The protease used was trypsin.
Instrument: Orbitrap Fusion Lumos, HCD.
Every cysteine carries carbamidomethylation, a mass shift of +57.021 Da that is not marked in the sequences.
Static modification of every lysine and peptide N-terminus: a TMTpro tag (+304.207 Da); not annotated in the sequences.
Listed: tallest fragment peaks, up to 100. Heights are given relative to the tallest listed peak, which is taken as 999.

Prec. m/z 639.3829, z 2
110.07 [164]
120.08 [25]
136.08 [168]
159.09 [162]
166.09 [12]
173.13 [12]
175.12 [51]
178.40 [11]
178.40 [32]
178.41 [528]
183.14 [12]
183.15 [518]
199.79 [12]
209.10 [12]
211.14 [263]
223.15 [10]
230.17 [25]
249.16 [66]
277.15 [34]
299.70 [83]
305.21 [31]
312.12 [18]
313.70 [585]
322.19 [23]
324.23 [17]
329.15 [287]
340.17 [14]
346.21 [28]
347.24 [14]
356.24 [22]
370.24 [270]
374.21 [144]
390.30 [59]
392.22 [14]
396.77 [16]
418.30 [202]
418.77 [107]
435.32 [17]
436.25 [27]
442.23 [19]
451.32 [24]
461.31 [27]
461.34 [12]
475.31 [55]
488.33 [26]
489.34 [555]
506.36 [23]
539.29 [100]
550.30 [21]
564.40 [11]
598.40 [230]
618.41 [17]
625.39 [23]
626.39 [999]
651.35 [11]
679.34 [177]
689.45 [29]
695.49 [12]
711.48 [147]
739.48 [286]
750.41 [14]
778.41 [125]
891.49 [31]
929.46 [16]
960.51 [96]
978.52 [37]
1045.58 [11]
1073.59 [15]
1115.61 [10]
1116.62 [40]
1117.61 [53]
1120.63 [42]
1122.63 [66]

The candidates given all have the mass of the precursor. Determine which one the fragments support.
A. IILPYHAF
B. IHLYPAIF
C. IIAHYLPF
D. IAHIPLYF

IAHIPLYF, candidate D. Matched b and y ions stand at 2 for A, 2 for B, 5 for C and 11 for D.

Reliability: 99%
Peak labels: immonium H (110.07); immonium F (120.08); immonium Y (136.08); y1 (166.09); int. IP-CO (183.15); int. AH (209.10); int. IP (211.14); int. LY-CO (249.16); int. LY (277.15); intact tag (305.21); int. AHI (322.19); int. IPL (324.23); y2 (329.15); b4²⁺ (370.24); int. PLY (374.21); a1 (390.30); b1 (418.30); b5²⁺ (418.77); y3 (442.23); a2 (461.34); b6²⁺ (475.31); b2 (489.34); y4 (539.29); a3 (598.40); b3 (626.39); a4 (711.48); b4 (739.48)